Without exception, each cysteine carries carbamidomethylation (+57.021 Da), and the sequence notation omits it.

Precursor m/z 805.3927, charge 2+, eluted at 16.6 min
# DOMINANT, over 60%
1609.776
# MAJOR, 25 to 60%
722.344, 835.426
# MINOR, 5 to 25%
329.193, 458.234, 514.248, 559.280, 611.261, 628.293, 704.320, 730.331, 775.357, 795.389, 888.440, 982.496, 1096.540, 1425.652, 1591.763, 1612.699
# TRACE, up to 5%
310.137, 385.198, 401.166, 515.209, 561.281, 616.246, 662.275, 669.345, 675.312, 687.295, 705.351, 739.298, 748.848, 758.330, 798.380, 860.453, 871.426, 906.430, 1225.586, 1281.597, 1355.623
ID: LAAEENFIYTEPGR [very high]
Modified residues: none | Monoisotopic mass: 1608.7784 Da | Bond coverage: 10 of 13 | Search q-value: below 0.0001 | Protein: Lipolytic protein G-D-S-L family (Amuc_1022, B2UQW3) | Organism: Akkermansia muciniphila | Order not shown by the fragments: A3-E4, P12-R14
Fragment assignments: 329.193 y3, 401.166 internal AAEE, 458.234 y4, 514.248 b5, 559.280 y5, 611.261 b6-NH3, 628.293 b6, 704.320 y12-H2O^2+, 722.344 y6, 748.848 y13^2+, 758.330 b7-NH3, 775.357 b7, 835.426 y7, 860.453 a8, 871.426 b8-NH3, 888.440 b8, 982.496 y8, 1096.540 y9, 1225.586 y10, 1281.597 b11, 1425.652 y12, 1609.776 precursor

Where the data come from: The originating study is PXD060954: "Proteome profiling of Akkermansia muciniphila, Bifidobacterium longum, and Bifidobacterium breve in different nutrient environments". Sample: Akkermansia muciniphila ATCC BAA-835. Conditions of this sample: strain: ATCC BAA-835; treatment: monoculture; medium: BHI base medium; material: cell pellet; time: 24 h. Protease for the digest: trypsin. Analysis was carried out on timsTOF Pro.